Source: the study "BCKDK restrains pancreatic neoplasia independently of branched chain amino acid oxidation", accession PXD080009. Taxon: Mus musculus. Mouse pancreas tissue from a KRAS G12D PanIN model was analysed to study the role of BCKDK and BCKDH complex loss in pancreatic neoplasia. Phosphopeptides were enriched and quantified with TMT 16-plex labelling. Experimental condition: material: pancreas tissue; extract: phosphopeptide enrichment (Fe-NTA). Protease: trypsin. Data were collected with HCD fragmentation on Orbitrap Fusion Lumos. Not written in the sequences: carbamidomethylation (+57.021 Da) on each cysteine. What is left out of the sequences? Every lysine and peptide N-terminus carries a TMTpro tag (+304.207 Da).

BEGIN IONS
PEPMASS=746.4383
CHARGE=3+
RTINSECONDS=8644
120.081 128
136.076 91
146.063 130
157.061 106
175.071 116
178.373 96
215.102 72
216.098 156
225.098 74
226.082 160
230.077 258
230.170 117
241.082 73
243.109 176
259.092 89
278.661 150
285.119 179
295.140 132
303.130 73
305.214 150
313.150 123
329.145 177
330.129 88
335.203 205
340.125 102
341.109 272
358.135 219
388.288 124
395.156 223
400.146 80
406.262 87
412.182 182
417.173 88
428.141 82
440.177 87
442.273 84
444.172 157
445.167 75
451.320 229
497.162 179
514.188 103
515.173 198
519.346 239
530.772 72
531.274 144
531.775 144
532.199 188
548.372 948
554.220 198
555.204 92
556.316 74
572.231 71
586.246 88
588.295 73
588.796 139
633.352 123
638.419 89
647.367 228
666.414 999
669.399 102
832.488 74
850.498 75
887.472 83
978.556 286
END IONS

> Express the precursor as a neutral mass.
It comes to 2236.293 Da, via (m/z − 1.00728) × 3.

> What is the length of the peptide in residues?
Residues: 14.

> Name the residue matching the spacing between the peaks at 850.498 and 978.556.
The distance between the peaks is 128.058, which fits the residue mass of glutamine (Q), 128.059.

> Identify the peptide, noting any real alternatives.
TLFPSQIEELNLPK
Confidence: 99%
Also possible: none in contention

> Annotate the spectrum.
120.08 [imm(F)] | 295.14 [int(PSQ-H2O)] | 305.21 [tag ion] | 313.15 [int(PSQ)] | 406.26 [b1] | 451.32 [y1] | 519.35 [b2] | 548.37 [y2] | 638.42 [a3] | 666.41 [b3] | 832.49 [b5-H2O] | 850.50 [b5] | 978.56 [b6]

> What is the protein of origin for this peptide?
Serine protease inhibitor A3K (Serpina3k, P07759), residues 301 to 314.

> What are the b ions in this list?
b1, b2, b3, b5 and b6.

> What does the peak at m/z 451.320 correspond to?
The peak at m/z 451.320 is assigned to y1, which represents the last residue (K), charge 1+.